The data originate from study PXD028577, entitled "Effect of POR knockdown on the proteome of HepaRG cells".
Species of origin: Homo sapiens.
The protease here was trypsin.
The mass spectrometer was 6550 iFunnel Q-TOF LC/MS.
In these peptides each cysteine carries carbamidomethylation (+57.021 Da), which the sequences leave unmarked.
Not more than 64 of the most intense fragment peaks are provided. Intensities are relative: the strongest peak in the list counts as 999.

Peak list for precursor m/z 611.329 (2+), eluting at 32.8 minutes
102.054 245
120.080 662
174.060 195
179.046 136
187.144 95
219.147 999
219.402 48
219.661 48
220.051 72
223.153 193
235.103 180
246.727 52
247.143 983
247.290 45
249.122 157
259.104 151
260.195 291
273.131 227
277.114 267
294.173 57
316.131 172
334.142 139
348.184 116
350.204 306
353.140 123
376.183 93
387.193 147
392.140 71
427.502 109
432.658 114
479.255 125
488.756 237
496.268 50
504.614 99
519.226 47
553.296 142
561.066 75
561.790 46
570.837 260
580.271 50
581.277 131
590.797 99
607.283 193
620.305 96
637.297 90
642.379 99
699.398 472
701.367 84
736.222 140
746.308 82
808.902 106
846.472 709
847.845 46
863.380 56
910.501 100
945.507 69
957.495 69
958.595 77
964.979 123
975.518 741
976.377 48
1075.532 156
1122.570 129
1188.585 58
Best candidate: VFEFGGPEVLK
Reliability: confident, 99%
Modified residues: none
Share of listed intensity explained: 60%
Bond coverage: 9 of 10
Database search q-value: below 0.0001
Protein's organism: Homo sapiens
Precursor neutral mass: 1220.643 Da
Residues whose order the peaks leave open: P7-E8
Peak labels: 260.20 y2; 642.38 y6; 699.40 y7; 350.20 y7(2+); 846.47 y8; 975.52 y9; 1122.57 y10; 561.79 y10(2+); 247.14 b2; 376.18 b3; 580.27 b5; 637.30 b6; 863.38 b8; 1075.53 b10; 957.50 y9-18; 479.26 y9-18(2+); 219.15 a2; 348.18 a3; 249.12 FE-28 internal; 259.10 FE-18 internal; 277.11 FE internal; 102.05 E immonium; 120.08 F immonium